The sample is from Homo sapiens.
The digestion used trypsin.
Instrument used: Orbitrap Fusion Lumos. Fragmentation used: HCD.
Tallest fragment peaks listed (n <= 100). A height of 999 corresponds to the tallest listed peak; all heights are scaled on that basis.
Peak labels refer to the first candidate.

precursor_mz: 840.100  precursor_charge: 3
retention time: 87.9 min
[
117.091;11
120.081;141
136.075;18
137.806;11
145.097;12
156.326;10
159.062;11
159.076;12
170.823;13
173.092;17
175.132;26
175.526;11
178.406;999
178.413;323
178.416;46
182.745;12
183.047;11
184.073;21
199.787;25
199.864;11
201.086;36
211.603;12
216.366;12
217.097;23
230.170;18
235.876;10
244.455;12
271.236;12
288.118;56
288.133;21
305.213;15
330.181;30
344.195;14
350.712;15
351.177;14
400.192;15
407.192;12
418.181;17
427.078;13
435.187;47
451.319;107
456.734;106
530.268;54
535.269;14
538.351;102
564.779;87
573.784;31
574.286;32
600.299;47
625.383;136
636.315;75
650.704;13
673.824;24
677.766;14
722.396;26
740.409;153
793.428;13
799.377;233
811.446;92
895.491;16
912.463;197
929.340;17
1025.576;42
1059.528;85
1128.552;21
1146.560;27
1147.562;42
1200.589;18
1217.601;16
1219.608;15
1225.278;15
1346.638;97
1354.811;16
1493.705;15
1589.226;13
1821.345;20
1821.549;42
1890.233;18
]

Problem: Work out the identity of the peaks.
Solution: Imm-F = 120.081 | Imm-Y = 136.075 | internal SAE = 288.118 | intact tag = 305.213 | internal FSAE = 435.187 | y1 = 451.319 | y2 = 538.351 | y3 = 625.383 | b3 = 636.315 | y4-H2O = 722.396 | y4 = 740.409 | y5-H2O = 793.428 | b4 = 799.377 | y5 = 811.446 | b5 = 912.463 | y7 = 1025.576 | b6 = 1059.528 | b7-H2O = 1128.552 | b7 = 1146.560 | b8 = 1217.601 | b9 = 1346.638 | b10 = 1493.705

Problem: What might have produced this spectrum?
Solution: [TMTpro]-DSEYIFSAEFITADSSK[TMTpro] - 0.99

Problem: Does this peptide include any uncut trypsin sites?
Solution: Zero.

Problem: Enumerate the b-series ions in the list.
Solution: b3, b4, b5, b6, b7, b8, b9 and b10.